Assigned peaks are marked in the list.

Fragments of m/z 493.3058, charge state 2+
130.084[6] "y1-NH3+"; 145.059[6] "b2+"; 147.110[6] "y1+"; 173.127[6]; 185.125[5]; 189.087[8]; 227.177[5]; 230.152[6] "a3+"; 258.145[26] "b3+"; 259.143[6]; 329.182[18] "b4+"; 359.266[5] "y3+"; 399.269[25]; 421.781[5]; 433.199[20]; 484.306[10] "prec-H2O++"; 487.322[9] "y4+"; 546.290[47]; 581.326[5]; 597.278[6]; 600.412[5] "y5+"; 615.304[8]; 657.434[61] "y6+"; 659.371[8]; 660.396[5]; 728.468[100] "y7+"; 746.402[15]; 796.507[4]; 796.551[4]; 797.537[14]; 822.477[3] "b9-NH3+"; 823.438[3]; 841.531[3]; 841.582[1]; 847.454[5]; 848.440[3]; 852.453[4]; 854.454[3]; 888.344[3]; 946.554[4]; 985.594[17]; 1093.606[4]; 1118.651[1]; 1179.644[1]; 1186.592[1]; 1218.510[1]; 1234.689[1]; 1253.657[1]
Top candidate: SGIAGLQVLK
Reliability: 99%
Modified residues: none
Molecular formula: C44H80N12O13
Calculated mass: 984.5968 Da
Error: +0.3 ppm
Share of listed intensity explained: 51%
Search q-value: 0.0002
Neutral mass: 984.597 Da

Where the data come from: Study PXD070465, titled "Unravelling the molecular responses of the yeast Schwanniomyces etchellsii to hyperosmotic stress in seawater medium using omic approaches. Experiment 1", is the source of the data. Cleavage enzyme: trypsin. MS used: TripleTOF 6600+.